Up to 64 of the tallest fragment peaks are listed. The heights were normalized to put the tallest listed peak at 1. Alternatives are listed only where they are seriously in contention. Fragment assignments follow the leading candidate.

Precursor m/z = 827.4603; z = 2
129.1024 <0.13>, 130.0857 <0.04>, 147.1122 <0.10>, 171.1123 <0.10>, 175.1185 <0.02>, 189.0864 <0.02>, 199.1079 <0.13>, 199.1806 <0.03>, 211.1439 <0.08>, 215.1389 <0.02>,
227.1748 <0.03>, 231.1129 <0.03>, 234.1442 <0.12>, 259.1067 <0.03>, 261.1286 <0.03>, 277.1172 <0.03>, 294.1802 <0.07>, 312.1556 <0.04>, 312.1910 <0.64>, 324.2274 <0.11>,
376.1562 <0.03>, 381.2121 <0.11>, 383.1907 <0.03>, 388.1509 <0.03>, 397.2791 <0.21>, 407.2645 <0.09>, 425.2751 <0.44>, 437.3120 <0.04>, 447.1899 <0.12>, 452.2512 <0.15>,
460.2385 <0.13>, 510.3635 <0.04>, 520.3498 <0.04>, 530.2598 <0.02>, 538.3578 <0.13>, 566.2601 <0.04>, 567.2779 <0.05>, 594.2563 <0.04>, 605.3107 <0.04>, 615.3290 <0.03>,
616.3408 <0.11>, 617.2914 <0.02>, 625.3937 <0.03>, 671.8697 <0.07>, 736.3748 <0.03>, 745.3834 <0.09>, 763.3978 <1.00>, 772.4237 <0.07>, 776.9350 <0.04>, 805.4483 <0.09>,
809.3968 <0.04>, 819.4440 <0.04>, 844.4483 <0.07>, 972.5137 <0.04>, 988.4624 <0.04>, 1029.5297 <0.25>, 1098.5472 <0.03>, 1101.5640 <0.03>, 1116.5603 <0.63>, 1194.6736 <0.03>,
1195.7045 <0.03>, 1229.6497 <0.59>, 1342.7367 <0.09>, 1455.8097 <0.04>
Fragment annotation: y1-H2O (129.1024); y1-NH3 (130.0857); y1 (147.1122); a2 (171.1123); b2 (199.1079); int. LI-CO (199.1806); int. PL (211.1439); int. LI (227.1748); b3-H2O (294.1802); b3 (312.1910); int. PLI (324.2274); a4 (397.2791); b4-H2O (407.2645); b4 (425.2751); int. PLII (437.3120); y4 (460.2385); a5 (510.3635); b5-H2O (520.3498); b5 (538.3578); y11²⁺ (615.3290); y5 (616.3408); b6 (625.3937); y12²⁺ (671.8697); y6 (745.3834); y14²⁺ (776.9350); y7 (844.4483); y8 (972.5137); y9 (1029.5297); y10-H2O (1098.5472); y10 (1116.5603); b11 (1194.6736); y11 (1229.6497); y12 (1342.7367); y13 (1455.8097)
Candidate peptides:
1) TPLIISGQVERPSEK (prob. 0.98)
Modifications: none; Precursor mass error: -2.2 ppm; Intensity explained: 66%; Order not fixed by the main ion series: P12-E14

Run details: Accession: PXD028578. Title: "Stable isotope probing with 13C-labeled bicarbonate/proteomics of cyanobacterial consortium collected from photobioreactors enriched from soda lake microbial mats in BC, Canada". Sample conditions: organism: cyanobacterial consortium (Candidatus Phormidium alkaliphilum with heterotrophic bacteria); material: cell pellet; treatment: 13C-bicarbonate (2% 13C); setting: stirred photobioreactor, 16:8 h light:dark. Protein digestion was performed with trypsin. For these measurements the instrument was Q Exactive and fragmentation was done by HCD.